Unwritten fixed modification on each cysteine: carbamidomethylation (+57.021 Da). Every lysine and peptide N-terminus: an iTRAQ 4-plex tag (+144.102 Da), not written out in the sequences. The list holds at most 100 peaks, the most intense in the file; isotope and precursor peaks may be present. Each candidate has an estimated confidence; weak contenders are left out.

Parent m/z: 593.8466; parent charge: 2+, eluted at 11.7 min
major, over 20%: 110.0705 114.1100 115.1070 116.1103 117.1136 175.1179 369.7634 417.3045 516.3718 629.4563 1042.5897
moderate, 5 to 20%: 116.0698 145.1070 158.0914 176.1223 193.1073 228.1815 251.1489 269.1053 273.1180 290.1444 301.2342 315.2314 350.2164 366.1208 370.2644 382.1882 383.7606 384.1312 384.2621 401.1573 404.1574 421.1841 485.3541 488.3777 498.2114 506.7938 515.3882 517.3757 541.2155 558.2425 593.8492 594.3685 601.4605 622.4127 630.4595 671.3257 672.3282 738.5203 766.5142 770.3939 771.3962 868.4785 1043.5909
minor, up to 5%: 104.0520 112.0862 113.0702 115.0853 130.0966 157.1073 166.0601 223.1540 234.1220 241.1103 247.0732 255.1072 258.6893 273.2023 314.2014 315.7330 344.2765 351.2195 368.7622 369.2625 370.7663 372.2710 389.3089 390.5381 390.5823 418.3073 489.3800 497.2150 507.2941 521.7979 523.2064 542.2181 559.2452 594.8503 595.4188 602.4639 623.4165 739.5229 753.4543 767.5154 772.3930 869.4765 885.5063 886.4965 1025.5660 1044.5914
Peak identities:
175.1179 y1 +R
290.1444 y2 +D
421.1841 y3 +M
558.2425 y4 +H
671.3257 y5 +L
770.3939 y6 +V
417.3045 b1 +K
516.3718 b2 +V
629.4563 b3 +L
766.5142 b4 +H
383.7606 b4^2
506.7938 b6^2 +MD
157.1073 y1-18
158.0914 y1-17
273.1180 y2-17
404.1574 y3-17
541.2155 y4-17
389.3089 a1
488.3777 a2
601.4605 a3
738.5203 a4
593.8492 precursor^2
223.1540 int(LH-28)
241.1103 int(HM-28)
247.0732 int(MD)
251.1489 int(LH)
269.1053 int(HM)
350.2164 int(VLH)
382.1882 int(LHM)
384.1312 int(HMD)
497.2150 int(LHMD)
104.0520 Imm-M
110.0705 Imm-H
112.0862 Imm-R-17
145.1070 whole tag
114.1100 reporter ion
115.1070 reporter ion
116.1103 reporter ion
117.1136 reporter ion
176.1223 y1 13C
351.2195 int(VLH) 13C
384.2621 b4^2 13C
418.3073 b1 13C
489.3800 a2 13C
507.2941 b6^2 13C
517.3757 b2 13C
542.2181 y4-17 13C
559.2452 y4 13C
602.4639 a3 13C
630.4595 b3 13C
672.3282 y5 13C
739.5229 a4 13C
767.5154 b4 13C
771.3962 y6 13C
772.3930 y6 13C2
Peptide candidates:
1) KVLHMDR [90%]
PTMs: only the fixed ones | Monoisotopic mass: 1185.6896 Da | Matched intensity: 75% | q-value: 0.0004

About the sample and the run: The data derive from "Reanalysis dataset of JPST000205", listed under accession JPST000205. Sample origin: Homo sapiens. Recorded for this sample: strain: HCT116; material: cells; health: colorectal cancer; itraq mix: metastatic clone (116, 117) vs non-metastatic parent clone (114, 115). Digestion enzyme: trypsin. MS used: LTQ Orbitrap Velos.